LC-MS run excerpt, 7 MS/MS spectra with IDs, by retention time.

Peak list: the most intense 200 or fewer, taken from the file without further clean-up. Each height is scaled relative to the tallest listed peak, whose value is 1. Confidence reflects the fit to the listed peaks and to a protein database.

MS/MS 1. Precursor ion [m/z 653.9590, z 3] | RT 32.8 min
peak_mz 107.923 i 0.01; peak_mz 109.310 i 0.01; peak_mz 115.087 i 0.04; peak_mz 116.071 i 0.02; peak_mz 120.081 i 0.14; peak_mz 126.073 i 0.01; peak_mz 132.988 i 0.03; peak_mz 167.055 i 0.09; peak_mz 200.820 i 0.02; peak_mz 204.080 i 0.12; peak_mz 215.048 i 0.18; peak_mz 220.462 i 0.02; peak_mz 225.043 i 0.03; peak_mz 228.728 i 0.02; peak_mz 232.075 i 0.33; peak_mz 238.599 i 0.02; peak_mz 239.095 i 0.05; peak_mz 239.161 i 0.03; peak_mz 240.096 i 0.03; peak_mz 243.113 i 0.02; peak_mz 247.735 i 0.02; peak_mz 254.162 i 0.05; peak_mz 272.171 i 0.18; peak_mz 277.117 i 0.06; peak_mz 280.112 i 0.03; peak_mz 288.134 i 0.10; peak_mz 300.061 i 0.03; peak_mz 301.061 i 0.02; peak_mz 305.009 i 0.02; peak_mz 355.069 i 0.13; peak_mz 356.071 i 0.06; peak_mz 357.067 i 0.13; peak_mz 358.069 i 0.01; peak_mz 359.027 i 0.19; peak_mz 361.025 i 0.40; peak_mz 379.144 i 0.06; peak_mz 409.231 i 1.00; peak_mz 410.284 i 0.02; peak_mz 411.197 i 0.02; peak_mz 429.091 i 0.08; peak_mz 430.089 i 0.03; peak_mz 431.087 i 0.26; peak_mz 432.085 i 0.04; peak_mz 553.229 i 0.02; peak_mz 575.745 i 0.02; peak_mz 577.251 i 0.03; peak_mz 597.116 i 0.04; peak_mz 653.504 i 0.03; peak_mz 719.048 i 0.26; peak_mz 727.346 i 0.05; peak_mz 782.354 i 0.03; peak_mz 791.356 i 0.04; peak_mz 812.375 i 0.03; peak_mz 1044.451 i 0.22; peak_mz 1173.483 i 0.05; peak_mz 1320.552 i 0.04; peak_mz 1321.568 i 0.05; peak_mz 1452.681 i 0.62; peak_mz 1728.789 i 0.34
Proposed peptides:
#1 AC(+57.02)FEPANQMVKC(+57.02)DPRH	0.90
What each peak is:
* 120.081 = imm. F
* 204.080 = a2
* 232.075 = b2
* 254.162 = int PR
* 277.117 = int FE
* 379.144 = b3
* 409.231 = y3
* 411.197 = int PANQ
* 782.354 = y13-H2O++
* 791.356 = y13++
* 812.375 = y6
* 1452.681 = y12
* 1728.789 = y14

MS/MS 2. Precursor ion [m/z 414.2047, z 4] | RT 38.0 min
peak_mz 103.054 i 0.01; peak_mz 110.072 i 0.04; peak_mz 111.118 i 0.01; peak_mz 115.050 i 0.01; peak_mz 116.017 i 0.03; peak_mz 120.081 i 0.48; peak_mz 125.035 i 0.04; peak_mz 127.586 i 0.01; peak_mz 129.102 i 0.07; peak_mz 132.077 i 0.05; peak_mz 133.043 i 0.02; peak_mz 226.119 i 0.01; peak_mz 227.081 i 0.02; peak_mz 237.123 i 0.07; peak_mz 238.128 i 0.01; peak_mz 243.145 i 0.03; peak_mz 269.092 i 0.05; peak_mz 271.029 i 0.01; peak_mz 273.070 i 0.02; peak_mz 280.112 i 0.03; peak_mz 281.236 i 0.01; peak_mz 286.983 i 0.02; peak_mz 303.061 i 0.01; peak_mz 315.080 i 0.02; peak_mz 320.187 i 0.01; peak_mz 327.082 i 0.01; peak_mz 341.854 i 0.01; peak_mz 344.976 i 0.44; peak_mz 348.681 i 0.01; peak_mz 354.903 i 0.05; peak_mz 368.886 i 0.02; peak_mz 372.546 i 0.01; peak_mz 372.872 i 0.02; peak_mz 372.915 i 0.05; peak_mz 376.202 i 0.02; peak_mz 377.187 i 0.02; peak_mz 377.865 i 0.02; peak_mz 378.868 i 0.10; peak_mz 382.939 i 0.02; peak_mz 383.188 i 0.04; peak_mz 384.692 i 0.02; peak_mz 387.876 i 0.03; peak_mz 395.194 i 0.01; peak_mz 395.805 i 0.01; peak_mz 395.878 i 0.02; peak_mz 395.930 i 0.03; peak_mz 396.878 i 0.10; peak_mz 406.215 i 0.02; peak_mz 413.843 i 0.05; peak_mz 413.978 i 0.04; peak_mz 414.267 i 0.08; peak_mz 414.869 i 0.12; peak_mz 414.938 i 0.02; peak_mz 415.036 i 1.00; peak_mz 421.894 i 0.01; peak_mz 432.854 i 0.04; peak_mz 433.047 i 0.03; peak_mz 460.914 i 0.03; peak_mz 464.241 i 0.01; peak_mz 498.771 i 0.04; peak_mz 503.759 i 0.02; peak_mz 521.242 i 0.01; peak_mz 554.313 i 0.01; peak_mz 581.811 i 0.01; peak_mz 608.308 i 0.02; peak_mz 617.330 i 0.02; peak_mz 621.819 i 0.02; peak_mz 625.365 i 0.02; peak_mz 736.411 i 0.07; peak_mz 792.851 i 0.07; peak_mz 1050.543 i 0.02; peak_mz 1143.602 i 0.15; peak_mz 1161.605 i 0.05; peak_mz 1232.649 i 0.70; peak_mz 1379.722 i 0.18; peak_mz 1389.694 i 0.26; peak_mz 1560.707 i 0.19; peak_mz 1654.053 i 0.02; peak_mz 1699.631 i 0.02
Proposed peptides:
#1 NC(+57.02)FAIRHFENKFA	0.90
What each peak is:
* 110.072 = imm. H
* 120.081 = imm. F
* 133.043 = imm. C(cam)
* 237.123 = y2
* 238.128 = y2 iso1
* 243.145 = int NK
* 387.876 = y9+++
* 608.308 = y5
* 1143.602 = y9-H2O
* 1161.605 = y9
* 1232.649 = y10
* 1379.722 = y11

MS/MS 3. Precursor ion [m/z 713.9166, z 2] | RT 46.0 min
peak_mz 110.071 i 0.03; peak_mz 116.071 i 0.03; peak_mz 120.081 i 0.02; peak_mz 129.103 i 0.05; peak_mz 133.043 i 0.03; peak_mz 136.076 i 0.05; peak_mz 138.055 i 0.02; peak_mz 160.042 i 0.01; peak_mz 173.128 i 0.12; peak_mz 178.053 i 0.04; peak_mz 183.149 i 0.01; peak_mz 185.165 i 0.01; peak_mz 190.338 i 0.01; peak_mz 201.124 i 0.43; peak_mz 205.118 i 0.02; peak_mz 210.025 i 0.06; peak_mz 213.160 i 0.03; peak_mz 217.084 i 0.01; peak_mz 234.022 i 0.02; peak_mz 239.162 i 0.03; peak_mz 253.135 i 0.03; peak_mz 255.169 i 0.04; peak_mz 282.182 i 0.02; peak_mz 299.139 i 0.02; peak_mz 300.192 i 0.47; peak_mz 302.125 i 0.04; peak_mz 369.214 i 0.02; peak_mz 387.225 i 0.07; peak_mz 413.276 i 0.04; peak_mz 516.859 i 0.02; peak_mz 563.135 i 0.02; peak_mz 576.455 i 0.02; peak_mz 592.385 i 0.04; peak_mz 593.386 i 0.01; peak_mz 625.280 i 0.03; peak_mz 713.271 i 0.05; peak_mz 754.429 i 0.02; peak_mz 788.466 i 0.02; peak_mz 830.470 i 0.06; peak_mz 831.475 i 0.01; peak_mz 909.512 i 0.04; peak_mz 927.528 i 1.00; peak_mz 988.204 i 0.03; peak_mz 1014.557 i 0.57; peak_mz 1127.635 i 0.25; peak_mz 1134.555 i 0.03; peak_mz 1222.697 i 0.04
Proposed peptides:
#1 SLVISPPVRTATVS	0.90
What each peak is:
* 173.128 = a2
* 185.165 = int LV-CO
* 201.124 = b2
* 205.118 = y2
* 213.160 = int LV
* 282.182 = b3-H2O
* 300.192 = b3
* 413.276 = b4
* 830.470 = y8
* 831.475 = y8 iso1
* 909.512 = y9-H2O
* 927.528 = y9
* 1014.557 = y10
* 1127.635 = y11

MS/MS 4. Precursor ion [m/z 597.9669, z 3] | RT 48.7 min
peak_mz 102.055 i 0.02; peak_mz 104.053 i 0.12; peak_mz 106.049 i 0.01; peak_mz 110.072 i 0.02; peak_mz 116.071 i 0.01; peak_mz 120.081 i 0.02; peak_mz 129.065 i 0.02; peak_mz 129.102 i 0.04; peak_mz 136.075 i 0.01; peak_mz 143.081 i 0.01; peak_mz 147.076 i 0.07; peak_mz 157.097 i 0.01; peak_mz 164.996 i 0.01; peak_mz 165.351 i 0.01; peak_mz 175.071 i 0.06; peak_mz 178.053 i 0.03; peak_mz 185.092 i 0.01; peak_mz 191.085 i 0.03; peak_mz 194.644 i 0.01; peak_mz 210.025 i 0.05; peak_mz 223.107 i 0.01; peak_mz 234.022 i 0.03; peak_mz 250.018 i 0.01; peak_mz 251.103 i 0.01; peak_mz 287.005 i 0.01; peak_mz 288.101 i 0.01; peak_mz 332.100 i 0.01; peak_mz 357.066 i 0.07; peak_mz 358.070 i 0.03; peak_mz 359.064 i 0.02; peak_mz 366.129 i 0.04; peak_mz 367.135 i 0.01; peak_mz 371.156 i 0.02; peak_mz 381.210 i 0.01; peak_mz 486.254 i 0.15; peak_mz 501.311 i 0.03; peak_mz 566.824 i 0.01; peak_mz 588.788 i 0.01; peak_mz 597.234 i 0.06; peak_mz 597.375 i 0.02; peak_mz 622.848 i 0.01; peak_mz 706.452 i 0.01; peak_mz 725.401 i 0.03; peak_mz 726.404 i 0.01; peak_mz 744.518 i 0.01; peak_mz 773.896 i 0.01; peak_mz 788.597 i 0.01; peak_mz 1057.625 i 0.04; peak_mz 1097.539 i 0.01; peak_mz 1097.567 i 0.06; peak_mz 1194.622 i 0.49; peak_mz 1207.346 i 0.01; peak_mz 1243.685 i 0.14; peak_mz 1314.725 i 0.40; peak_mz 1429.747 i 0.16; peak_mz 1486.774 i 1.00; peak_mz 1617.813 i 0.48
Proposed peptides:
#1 SSMGDAGEMVRQARILA	0.90
What each peak is:
* 102.055 = imm. E
* 104.053 = imm. M
* 129.065 = int AG
* 147.076 = a2
* 175.071 = b2
* 288.101 = b3-H2O
* 1057.625 = y9
* 1243.685 = y11
* 1314.725 = y12
* 1429.747 = y13
* 1486.774 = y14
* 1617.813 = y15

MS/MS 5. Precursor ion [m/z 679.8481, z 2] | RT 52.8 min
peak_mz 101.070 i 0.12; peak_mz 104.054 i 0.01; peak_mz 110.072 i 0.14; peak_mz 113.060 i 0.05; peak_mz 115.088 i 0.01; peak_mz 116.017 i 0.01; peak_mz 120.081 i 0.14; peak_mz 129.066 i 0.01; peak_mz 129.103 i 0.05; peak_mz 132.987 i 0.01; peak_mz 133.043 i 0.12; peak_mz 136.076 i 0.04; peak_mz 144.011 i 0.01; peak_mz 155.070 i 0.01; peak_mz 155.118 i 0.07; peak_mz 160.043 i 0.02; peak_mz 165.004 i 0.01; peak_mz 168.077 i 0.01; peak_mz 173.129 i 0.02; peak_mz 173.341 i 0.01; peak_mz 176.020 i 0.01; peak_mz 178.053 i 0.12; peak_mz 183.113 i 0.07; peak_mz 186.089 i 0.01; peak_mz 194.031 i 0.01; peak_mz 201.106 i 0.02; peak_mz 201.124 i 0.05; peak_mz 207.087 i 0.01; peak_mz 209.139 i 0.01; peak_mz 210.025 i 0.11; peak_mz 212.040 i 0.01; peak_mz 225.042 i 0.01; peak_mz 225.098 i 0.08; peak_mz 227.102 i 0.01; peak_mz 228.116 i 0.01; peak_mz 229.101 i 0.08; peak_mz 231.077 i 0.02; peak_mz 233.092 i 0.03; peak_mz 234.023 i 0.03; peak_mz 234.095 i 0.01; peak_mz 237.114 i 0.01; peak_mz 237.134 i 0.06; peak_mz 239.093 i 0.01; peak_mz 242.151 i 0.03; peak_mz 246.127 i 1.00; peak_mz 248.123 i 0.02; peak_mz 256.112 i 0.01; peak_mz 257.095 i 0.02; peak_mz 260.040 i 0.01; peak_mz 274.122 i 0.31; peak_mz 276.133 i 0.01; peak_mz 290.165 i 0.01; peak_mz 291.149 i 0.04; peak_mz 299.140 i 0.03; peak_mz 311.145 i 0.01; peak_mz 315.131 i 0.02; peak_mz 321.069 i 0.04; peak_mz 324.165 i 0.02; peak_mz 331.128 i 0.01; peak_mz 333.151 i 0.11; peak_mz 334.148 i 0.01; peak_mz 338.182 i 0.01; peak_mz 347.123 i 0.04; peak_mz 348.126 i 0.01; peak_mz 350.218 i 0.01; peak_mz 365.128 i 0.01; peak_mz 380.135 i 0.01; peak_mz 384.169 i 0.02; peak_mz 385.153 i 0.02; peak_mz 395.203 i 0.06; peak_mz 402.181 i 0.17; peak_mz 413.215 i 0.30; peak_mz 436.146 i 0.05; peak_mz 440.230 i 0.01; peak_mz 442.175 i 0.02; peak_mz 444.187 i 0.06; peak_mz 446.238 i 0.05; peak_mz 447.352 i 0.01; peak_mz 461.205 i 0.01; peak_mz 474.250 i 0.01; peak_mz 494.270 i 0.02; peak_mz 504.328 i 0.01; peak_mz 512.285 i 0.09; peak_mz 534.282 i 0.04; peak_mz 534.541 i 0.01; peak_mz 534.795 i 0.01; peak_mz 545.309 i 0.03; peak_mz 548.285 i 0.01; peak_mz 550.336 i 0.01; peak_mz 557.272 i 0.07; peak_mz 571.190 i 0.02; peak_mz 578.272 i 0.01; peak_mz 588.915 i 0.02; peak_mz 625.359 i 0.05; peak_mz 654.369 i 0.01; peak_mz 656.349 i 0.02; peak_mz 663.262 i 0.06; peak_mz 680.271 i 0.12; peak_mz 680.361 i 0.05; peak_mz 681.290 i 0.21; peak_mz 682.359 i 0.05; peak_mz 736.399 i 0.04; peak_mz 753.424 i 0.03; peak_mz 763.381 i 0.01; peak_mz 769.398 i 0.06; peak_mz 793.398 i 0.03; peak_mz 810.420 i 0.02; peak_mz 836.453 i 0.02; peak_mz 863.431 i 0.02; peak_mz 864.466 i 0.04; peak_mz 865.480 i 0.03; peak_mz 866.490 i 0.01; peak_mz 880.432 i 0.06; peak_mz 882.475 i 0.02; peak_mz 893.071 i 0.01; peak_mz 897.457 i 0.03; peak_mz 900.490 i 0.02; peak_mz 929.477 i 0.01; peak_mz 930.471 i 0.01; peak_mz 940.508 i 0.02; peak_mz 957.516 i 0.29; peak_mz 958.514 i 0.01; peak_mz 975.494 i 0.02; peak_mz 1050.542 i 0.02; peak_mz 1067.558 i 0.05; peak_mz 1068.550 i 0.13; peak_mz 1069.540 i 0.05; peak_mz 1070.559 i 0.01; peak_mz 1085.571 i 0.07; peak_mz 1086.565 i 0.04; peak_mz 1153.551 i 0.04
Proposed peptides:
#1 C(+57.02)LQGFQIVHSLG	0.99
What each peak is:
* 101.070 = imm. Q
* 110.072 = imm. H
* 120.081 = imm. F
* 133.043 = a1
* 173.129 = int SL-CO
* 183.113 = int SL-H2O
* 186.089 = int QG
* 201.124 = int SL
* 207.087 = int HS-H2O
* 209.139 = int VH-CO
* 225.098 = int HS
* 237.134 = int VH
* 242.151 = int LQ
* 246.127 = a2
* 256.112 = b2-H2O
* 274.122 = b2
* 276.133 = int FQ
* 324.165 = int VHS
* 338.182 = int HSL
* 350.218 = int IVH
* 384.169 = b3-H2O
* 385.153 = b3-NH3
* 395.203 = y4-H2O
* 402.181 = b3
* 413.215 = y4
* 442.175 = b4-NH3
* 446.238 = int LQGF
* 494.270 = y5-H2O
* 512.285 = y5
* 534.282 = y10-H2O++
* 625.359 = y6
* 736.399 = y7-NH3
* 753.424 = y7
* 882.475 = y8-H2O
* 900.490 = y8
* 957.516 = y9
* 958.514 = y9 iso1
* 1067.558 = y10-H2O
* 1068.550 = y10-NH3
* 1085.571 = y10
* 1153.551 = b10-NH3

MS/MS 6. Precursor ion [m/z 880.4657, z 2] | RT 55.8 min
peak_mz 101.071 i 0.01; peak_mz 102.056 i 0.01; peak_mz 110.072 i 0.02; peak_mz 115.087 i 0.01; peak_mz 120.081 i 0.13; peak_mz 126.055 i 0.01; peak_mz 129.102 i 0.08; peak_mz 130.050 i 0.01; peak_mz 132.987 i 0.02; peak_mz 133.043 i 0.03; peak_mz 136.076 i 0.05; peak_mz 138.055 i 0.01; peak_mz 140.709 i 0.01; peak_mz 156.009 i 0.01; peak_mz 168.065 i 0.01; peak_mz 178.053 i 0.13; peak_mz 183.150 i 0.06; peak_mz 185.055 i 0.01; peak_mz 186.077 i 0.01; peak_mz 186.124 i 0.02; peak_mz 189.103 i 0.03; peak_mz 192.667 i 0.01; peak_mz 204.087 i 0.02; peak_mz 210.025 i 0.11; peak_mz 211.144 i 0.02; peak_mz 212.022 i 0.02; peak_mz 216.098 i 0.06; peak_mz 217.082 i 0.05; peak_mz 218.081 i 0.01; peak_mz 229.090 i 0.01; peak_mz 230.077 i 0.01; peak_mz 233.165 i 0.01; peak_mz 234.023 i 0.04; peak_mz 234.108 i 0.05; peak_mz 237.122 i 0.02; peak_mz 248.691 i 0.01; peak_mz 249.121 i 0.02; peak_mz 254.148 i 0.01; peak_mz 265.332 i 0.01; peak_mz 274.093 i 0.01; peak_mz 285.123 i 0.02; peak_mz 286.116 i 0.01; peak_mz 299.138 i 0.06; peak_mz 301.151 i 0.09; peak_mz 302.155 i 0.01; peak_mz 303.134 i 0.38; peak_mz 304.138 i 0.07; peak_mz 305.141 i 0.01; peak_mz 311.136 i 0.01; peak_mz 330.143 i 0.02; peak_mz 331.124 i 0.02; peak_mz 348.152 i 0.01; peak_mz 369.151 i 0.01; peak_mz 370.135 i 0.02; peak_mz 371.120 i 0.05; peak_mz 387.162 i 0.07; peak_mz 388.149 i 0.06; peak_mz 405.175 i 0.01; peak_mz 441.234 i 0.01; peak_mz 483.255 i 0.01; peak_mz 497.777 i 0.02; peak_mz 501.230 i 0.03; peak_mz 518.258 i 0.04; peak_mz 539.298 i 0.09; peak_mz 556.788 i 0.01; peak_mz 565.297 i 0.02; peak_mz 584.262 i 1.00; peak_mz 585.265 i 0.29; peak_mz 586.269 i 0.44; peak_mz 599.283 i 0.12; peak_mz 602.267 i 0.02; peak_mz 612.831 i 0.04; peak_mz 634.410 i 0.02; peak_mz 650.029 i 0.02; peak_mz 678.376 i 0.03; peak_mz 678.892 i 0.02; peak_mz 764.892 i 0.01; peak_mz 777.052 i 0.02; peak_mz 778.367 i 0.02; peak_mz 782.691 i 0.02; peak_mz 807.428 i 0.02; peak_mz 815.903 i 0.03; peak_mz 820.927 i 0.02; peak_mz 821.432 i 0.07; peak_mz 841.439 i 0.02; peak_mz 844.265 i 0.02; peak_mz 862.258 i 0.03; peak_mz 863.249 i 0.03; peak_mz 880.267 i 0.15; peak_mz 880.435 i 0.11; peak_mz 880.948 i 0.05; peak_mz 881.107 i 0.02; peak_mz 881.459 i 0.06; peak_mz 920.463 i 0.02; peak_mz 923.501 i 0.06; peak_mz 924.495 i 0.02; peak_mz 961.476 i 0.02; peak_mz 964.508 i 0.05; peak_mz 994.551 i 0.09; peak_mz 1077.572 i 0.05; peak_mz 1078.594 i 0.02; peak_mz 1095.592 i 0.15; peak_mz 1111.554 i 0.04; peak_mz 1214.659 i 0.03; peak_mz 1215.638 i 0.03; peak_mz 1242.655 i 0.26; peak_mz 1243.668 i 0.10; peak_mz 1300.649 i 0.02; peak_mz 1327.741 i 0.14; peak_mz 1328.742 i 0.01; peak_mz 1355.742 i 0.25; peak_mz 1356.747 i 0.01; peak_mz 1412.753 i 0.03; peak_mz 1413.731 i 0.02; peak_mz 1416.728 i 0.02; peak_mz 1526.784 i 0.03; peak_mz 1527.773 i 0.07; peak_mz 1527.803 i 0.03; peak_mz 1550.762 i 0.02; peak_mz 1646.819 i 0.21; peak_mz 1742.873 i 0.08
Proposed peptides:
#1 IPPRGLSMAATFIGNNT	0.99
What each peak is:
* 102.056 = y1-H2O
* 120.081 = imm. F
* 183.150 = a2
* 211.144 = b2
* 216.098 = y2-H2O
* 217.082 = y2-NH3
* 234.108 = y2
* 330.143 = y3-H2O
* 331.124 = y3-NH3
* 348.152 = y3
* 387.162 = y4-H2O
* 388.149 = y4-NH3
* 405.175 = y4
* 497.777 = b10++
* 501.230 = y5-NH3
* 518.258 = y5
* 539.298 = b11-H2O++
* 612.831 = b12-H2O++
* 634.410 = b6
* 678.376 = b13++
* 820.927 = b16++
* 923.501 = b9
* 994.551 = b10
* 1077.572 = b11-H2O
* 1095.592 = b11
* 1214.659 = a12
* 1242.655 = b12
* 1243.668 = b12 iso1
* 1355.742 = b13
* 1356.747 = b13 iso1
* 1412.753 = b14
* 1526.784 = b15
* 1646.819 = y16

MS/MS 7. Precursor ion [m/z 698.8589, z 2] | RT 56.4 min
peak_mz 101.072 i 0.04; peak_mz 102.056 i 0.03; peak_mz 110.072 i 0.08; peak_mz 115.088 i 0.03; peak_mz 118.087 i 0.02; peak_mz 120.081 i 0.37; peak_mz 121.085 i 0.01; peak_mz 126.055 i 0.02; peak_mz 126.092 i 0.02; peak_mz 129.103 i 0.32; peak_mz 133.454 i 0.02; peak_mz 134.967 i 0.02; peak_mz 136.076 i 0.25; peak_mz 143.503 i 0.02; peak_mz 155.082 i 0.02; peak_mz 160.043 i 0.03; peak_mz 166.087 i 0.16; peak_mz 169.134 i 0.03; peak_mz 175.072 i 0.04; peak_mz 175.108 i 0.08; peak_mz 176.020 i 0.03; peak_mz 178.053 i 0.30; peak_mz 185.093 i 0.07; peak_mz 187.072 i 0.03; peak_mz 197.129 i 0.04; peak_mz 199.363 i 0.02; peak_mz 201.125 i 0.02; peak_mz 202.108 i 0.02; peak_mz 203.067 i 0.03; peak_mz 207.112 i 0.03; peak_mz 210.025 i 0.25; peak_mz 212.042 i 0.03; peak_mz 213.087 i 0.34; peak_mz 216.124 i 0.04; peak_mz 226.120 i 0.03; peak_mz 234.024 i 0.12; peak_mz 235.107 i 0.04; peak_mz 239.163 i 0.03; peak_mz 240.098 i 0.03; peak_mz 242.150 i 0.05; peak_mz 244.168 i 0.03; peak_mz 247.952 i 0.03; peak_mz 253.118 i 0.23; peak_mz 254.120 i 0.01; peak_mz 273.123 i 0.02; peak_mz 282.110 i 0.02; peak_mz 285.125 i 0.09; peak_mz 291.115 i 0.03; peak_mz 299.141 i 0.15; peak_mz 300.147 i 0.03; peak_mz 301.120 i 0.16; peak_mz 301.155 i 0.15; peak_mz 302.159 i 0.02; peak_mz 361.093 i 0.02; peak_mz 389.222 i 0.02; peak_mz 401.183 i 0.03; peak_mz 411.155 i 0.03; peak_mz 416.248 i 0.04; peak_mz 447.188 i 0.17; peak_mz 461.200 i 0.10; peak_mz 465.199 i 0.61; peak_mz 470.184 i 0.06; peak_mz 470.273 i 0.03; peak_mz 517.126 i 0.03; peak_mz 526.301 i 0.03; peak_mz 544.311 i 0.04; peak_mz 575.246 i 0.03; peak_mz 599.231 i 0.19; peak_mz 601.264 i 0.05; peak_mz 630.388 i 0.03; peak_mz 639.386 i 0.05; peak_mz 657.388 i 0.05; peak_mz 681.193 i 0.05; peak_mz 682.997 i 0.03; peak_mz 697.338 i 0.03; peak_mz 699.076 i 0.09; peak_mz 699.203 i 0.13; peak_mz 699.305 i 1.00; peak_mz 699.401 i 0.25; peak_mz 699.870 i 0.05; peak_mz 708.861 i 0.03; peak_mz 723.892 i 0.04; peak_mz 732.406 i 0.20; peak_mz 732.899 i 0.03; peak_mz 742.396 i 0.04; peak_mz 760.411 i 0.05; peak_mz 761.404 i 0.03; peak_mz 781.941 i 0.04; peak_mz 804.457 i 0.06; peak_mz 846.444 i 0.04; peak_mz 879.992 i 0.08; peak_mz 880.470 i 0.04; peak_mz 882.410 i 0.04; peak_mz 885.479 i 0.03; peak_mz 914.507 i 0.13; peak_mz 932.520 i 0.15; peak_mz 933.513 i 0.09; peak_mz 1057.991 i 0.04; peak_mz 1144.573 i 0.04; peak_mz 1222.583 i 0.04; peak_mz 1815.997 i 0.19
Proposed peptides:
#1 SSKLGALFQPDSF	0.99
What each peak is:
* 101.072 = imm. Q
* 120.081 = imm. F
* 121.085 = imm. F iso1
* 166.087 = y1
* 175.072 = b2
* 235.107 = y2-H2O
* 242.150 = int LGA
* 253.118 = y2
* 254.120 = y2 iso1
* 416.248 = b4
* 447.188 = y4-H2O
* 465.199 = y4
* 526.301 = b6-H2O
* 544.311 = b6
* 575.246 = y5-H2O
* 639.386 = b7-H2O
* 657.388 = b7
* 804.457 = b8
* 914.507 = b9-H2O
* 932.520 = b9

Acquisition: Sample organism: Homo sapiens. Sample conditions: material: blood plasma; extract: acetonitrile precipitation and HLB solid-phase extraction (peptides). The experiment did not involve protease digestion of the sample. MS instrument: Q Exactive.